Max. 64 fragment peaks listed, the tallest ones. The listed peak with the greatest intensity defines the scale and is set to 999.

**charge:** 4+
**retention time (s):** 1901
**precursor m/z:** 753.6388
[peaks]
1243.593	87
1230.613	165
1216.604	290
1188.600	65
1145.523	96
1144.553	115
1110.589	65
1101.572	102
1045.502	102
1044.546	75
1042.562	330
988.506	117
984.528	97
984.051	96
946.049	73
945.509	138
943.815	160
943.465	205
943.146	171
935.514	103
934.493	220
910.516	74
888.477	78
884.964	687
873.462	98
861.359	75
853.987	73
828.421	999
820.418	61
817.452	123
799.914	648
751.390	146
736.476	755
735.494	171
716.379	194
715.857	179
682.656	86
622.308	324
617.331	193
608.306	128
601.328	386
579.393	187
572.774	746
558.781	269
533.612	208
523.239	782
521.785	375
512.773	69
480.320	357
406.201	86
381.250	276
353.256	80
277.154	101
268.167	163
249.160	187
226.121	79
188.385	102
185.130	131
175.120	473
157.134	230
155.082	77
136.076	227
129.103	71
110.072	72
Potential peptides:
* ALDDLHQHDVVIGPANDGGYYLIGFRR (strong)
Monoisotopic mass: 3010.5050 Da
Error: +7.0 ppm
Explained intensity: 56%
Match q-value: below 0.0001
Species: Nitratidesulfovibrio vulgaris
Neutral mass: 3010.526 Da
Residues whose order the peaks leave open: A1-L2, D3-D9, N16-D17, G18-R26
Identified fragments: imm H = 110.072, imm Y = 136.076, int(GP) = 155.082, a2 = 157.134, y1 = 175.120, b2 = 185.130, int(GPA) = 226.121, int(YL-28) = 249.160, int(IGP) = 268.167, int(YL) = 277.154, b9^2 = 523.239, y14^3 = 533.612, b10^2 = 572.774, y10^2 = 601.328, b11^2 = 622.308, y12^2 = 715.857, y13^2 = 751.390, y14^2 = 799.914, y15^2 = 828.421, y16^2 = 884.964, y17^2 = 934.493, y25^3 = 943.146, y20-17^2 = 1101.572, b10 = 1144.553, b23-17^2 = 1230.613, b11 = 1243.593
Apparently also in the isolation window: GYYVRLEYTAPGATVAELER, 3+, precursor 753.39. Ions: y5 = 617.331, y8 = 888.477, y9 = 945.509, y10 = 1042.562, b10 = 1216.604

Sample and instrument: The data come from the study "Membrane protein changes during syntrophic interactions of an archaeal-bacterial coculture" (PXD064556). Organisms in this study: Nitratidesulfovibrio vulgaris str. Hildenborough and Methanococcus maripaludis S2. Sample conditions: material: whole cells; medium: CCMA medium, anaerobic, 37 °C; time: stationary phase. Digestion: trypsin. Spectra from Orbitrap Exploris 480, fragmentation method HCD.